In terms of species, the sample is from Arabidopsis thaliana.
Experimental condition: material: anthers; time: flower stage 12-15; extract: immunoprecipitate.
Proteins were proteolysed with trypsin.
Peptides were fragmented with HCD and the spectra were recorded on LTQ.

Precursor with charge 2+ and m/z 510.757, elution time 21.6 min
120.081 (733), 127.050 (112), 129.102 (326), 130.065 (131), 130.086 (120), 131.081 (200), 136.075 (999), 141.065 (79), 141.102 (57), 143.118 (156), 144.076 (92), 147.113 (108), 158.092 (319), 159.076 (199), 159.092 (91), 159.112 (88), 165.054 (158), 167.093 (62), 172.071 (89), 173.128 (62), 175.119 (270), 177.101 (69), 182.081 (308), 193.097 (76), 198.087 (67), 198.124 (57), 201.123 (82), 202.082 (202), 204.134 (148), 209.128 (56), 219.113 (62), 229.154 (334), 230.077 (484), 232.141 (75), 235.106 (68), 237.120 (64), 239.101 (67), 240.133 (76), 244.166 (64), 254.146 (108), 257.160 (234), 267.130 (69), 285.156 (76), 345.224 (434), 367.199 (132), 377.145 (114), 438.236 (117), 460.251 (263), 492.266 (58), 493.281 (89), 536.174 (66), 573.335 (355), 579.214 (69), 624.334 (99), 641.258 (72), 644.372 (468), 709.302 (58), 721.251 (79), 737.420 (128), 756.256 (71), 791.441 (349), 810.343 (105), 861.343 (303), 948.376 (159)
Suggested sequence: (+57.02)-GDFAIDIGR
Estimated confidence: 0.60
Also possible: GD(+57.02)FAIDIGR 0.15; none of these 0.25
Same sequence; the site is what is uncertain.
Measured neutral mass: 1019.499 Da
Explained peaks (first sequence):
120.081 → F immonium
158.092 → y1-NH3
175.119 → y1
202.082 → a2
230.077 → b2
232.141 → y2
345.224 → y3
377.145 → b3
460.251 → y4
573.335 → y5
644.372 → y6
791.441 → y7